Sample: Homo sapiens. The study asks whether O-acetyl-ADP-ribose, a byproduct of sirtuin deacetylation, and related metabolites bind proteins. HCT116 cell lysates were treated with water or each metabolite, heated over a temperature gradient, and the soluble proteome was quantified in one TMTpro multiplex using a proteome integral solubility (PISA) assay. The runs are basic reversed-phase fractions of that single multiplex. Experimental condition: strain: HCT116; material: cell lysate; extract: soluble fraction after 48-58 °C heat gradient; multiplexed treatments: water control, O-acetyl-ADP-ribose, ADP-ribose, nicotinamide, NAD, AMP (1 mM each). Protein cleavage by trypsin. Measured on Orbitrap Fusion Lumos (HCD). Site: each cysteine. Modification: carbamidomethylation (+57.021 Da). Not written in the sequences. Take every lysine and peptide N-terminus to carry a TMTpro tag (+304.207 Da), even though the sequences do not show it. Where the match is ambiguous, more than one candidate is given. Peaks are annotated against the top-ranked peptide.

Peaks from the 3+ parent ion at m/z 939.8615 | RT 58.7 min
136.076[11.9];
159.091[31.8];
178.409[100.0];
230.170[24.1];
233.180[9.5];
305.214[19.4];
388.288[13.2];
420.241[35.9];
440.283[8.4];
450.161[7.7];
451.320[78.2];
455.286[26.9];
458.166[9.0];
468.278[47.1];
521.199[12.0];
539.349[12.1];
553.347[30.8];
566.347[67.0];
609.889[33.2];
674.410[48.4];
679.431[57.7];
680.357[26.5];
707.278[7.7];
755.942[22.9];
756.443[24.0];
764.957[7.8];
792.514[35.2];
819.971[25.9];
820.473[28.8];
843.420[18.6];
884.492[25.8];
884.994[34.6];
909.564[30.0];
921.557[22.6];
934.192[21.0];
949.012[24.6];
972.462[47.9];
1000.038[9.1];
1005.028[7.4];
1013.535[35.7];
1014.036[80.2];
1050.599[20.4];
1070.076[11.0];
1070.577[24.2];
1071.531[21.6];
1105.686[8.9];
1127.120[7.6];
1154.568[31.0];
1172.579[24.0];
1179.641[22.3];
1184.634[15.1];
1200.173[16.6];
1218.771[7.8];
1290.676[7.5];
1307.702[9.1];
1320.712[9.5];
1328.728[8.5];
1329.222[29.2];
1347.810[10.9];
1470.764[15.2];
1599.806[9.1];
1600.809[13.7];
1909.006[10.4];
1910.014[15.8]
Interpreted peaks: y1 +K (451.320), y2 +D (566.347), y3 +L (679.431), y4 +L (792.514), y5 +E (921.557), y6 +E (1050.599), y7 +E (1179.641), y8 +Q (1307.702), y9 +Y (1470.764), y10 +E (1599.806), y13 +PVI (1909.006), b1 +D (420.241), b3 +GK (909.564), b3^2 (455.286), b5 +PV (1105.686), b5^2 (553.347), b6 +I (1218.771), b6^2 (609.889), b7 +E (1347.810), b7^2 (674.410), b8^2 +Y (755.942), b9^2 +Q (819.971), b10^2 +E (884.492), b11^2 +E (949.012), b12^2 +E (1013.535), b13^2 +L (1070.076), y8-NH3 (1290.676), b12-NH3^2 (1005.028), precursor-NH3^3 (934.192), Imm-Y (136.076), cleaved tag (305.214), b8^2 isotope (756.443), b9^2 isotope (820.473), b10^2 isotope (884.994), b12^2 isotope (1014.036), b13^2 isotope (1070.577), y10 isotope (1600.809), y13 isotope (1910.014)
Top candidate: DGKPVIEYQEEELLDK (confidence 99%)
Mass error: -0.1 ppm
Explained intensity: 65%
Bonds covered: 13 of 15
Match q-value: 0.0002
Residues whose order the peaks leave open: G2-K3, P4-V5